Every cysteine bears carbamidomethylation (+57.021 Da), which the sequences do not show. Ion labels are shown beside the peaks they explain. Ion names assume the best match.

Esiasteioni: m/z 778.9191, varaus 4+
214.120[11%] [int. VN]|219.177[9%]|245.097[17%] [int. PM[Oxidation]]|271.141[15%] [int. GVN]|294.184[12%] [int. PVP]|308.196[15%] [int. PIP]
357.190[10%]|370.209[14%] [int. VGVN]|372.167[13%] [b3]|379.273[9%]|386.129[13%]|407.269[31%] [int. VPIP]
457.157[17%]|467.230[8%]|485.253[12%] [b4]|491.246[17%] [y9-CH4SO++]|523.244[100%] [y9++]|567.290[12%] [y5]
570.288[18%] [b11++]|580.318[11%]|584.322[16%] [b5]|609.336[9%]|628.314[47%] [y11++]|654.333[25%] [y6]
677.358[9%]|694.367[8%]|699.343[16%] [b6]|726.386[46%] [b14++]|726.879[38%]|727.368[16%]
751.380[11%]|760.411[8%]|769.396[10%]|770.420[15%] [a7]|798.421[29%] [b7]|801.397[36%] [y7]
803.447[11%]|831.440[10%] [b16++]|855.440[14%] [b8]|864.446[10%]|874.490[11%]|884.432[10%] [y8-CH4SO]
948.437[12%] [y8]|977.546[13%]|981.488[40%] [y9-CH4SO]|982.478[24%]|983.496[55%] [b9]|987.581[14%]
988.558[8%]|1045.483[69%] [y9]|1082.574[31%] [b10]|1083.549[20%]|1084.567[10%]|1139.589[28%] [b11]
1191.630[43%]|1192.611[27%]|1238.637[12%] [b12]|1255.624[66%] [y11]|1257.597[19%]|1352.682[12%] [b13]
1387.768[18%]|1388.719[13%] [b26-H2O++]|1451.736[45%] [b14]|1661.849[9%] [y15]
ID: YAHLVDVGQVGVNVPIPVPLPM[Oxidation]FSFTGSR
Probability: 99%
Competing matches: none found
PTMs: oxidation on M22 | Calculated monoisotopic mass: 3111.6216 Da | Precursor mass error: +8.3 ppm | Matched intensity: 70% | Species: Homo sapiens | Residues whose order the peaks leave open: Y1-H3, P15-I16, P17-V18, P19-L20, F25-R29

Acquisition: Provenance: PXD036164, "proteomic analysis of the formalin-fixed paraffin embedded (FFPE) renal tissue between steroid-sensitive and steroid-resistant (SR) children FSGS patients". The analysed material came from Homo sapiens. Recorded for this sample: material: kidney biopsy, formalin-fixed paraffin-embedded; clinical group: focal segmental glomerulosclerosis (children). Digested with trypsin. Run on Q Exactive HF, fragmented with HCD.